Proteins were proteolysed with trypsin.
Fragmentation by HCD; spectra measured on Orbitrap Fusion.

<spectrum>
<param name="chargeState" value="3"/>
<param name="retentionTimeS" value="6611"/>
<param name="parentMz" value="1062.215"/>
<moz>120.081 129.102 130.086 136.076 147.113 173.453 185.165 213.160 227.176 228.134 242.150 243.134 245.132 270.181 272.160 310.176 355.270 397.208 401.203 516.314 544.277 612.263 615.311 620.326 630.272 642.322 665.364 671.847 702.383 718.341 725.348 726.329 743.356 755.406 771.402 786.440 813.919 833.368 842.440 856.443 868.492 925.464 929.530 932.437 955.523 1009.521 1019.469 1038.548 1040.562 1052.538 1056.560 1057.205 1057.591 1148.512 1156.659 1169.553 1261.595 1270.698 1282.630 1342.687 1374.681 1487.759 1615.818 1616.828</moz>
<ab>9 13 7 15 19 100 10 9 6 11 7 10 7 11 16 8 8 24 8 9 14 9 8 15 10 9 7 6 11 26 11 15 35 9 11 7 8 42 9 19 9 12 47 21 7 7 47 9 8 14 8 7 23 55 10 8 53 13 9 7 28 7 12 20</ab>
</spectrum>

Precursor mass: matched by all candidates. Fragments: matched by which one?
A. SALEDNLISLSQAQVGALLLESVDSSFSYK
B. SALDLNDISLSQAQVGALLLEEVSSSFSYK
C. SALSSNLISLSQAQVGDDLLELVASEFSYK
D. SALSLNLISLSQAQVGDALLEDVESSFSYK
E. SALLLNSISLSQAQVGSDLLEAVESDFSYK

SALEDNLISLSQAQVGALLLESVDSSFSYK, option A. The counts of b and y ions that match are 20 for A, 7 for B, 6 for C, 6 for D and 5 for E.

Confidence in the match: 99%
Fragment assignments:
120.081,imm. F
129.102,y1-H2O
130.086,y1-NH3
136.076,imm. Y
147.113,y1
227.176,int(LI)
228.134,int(NL)
242.150,int(GAL)
243.134,int(LE)
272.160,b3
310.176,y2
397.208,y3
401.203,b4
544.277,y4
612.263,b6-H2O
630.272,b6
718.341,y6
725.348,b7-H2O
726.329,b7-NH3
743.356,b7
833.368,y7
856.443,b8
925.464,b9-H2O
932.437,y8
1009.521,y28(3+)
1019.469,y9
1038.548,b10-H2O
1056.560,b10
1148.512,y10
1261.595,y11
1342.687,b13
1374.681,y12
1487.759,y13
1615.818,y15
1616.828,y15 iso1